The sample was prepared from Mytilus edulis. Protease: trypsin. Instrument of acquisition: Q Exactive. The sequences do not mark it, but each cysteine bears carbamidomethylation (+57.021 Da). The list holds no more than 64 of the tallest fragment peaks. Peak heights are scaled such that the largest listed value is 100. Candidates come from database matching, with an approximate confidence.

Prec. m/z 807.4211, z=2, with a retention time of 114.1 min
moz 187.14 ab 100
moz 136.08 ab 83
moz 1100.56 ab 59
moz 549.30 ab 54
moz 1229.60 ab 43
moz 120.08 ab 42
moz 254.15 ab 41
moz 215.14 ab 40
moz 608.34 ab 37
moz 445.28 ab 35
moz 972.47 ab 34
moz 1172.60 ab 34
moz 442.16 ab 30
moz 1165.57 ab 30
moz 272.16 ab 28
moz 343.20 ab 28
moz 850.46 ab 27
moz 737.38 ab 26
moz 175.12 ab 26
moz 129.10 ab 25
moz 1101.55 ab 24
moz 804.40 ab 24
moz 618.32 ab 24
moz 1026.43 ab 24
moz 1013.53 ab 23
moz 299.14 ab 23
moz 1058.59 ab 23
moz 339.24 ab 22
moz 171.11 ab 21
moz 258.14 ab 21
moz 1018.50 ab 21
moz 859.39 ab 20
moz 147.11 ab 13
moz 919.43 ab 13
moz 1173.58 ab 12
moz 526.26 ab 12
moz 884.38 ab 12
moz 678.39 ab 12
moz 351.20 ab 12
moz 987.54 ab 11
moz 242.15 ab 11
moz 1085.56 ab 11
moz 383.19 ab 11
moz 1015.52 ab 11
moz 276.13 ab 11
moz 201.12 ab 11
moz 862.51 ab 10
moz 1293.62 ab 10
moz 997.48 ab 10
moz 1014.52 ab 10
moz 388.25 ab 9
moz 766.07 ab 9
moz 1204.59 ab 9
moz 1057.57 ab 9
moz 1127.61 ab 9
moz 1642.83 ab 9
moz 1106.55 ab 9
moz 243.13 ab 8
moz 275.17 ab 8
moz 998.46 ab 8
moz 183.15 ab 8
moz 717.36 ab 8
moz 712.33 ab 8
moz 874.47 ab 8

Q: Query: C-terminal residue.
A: Lysine [K].

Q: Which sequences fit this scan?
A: LGTIESYIEYGIQK
Estimated confidence: 0.99

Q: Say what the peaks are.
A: 136.08 -> Imm-Y, 1100.56 -> y9, 1229.60 -> y10, 254.15 -> b3-H2O, 608.34 -> y5, 445.28 -> y4, 272.16 -> b3, 850.46 -> y7, 737.38 -> y6, 129.10 -> y1-H2O, 1013.53 -> y8, 171.11 -> b2, 258.14 -> y2-NH3, 147.11 -> y1, 388.25 -> y3, 275.17 -> y2